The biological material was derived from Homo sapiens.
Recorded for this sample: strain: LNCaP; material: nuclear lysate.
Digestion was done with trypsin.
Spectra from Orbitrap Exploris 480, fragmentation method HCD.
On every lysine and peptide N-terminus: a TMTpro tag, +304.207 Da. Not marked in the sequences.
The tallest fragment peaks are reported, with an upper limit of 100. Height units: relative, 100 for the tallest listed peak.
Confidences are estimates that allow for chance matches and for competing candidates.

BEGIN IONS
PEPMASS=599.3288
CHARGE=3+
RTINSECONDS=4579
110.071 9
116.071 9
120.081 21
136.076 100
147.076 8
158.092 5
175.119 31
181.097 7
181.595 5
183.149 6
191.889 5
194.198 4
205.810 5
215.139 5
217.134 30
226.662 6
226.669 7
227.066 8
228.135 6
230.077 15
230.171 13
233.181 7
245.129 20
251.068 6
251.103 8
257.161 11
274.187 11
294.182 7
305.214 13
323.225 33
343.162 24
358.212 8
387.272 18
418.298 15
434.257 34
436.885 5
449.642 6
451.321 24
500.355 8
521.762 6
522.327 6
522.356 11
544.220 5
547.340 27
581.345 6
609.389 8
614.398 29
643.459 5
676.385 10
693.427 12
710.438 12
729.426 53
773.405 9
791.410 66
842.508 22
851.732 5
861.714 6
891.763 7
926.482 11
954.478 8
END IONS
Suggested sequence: ELEDYIDNLLVR
Match probability: 0.99
Chemical formula: C74[13C]7H131N17[15N]2O26
Error: -2.4 ppm
Matched intensity: 58%
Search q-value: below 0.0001
Assigned peaks: 136.076: immonium Y | 791.410: b4 | 729.426: y6 | 434.257: b1 | 175.119: y1 | 614.398: y5 | 547.340: b2 | 343.162: int. IDN | 842.508: y7 | 387.272: y3 | 230.077: int. DN | 305.214: tag ion | 926.482: a5 | 274.187: y2 | 257.161: y2-NH3 | 676.385: b3 | 773.405: b4-H2O | 954.478: b5 | 500.355: y4 | 228.135: int. NL | 158.092: y1-NH3